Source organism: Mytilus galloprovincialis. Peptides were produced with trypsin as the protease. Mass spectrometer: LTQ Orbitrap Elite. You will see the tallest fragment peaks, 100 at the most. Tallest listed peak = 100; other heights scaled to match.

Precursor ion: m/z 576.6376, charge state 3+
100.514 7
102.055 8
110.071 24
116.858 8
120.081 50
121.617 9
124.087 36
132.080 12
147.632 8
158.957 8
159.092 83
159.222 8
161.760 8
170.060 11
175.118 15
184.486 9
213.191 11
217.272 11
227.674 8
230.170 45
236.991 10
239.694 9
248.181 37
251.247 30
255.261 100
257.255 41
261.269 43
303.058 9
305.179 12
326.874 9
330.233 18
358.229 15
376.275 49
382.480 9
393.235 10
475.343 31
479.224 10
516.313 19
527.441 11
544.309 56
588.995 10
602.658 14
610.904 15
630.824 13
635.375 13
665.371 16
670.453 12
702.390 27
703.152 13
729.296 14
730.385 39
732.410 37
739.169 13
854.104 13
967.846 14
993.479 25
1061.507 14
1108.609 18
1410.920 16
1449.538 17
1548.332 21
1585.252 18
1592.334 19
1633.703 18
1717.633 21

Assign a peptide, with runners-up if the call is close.
[+229.1629]-GAWWFDTC[+57.0215]VK[+229.1629]
Posterior probability: 99%

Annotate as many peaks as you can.
y1+ (376.275); y2+ (475.343); y3+ (635.375); b2+ (358.229); b3+ (544.309); b4+ (730.385); a2+ (330.233); a3+ (516.313); a4+ (702.390); imm F (120.081); imm W (159.092); intact tag (230.170)

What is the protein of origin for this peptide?
Fibrinogen-related protein (FREP_G1.8, E5KXF1), residues 212 to 221 (other genes whose proteins hold it: 1).

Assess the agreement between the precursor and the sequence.
Compared with the calculated m/z (576.6375), the error amounts to +0.2 ppm.

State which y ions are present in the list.
y1, y2 and y3.

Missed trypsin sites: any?
None were missed.